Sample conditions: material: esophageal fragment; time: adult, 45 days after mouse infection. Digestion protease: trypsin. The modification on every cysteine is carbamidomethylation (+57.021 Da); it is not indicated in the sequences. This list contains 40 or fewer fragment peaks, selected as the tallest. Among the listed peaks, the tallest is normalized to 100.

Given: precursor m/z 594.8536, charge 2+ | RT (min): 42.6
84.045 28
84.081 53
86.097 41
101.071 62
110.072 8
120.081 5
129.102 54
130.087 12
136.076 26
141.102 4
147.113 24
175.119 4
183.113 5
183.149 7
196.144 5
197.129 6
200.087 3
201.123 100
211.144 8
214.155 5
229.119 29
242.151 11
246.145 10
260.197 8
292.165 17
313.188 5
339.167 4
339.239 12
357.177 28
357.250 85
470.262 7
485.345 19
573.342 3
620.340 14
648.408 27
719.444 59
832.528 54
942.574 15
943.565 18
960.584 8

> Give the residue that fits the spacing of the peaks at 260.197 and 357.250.
The gap comes to 97.053. The residue that fits is proline (P), residue mass 97.053.

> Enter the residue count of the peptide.
10 amino acid residues.

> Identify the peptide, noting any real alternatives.
DLQLAYKPLK, probability 0.99

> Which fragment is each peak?
84.045 imm. Q-NH3, 84.081 imm. K-NH3, 86.097 imm. L/I, 101.071 imm. Q, 129.102 y1-H2O, 130.087 y1-NH3, 136.076 imm. Y, 147.113 y1, 183.149 int PL-CO, 201.123 a2, 211.144 int PL, 214.155 int LQ-CO, 229.119 b2, 242.151 int LQ, 260.197 y2, 292.165 int YK, 313.188 int QLA, 339.167 b3-H2O, 339.239 y3-H2O, 357.177 b3, 357.250 y3, 470.262 b4, 485.345 y4, 648.408 y5, 719.444 y6, 832.528 y7, 943.565 y8-NH3, 960.584 y8

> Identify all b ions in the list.
b2, b3 and b4.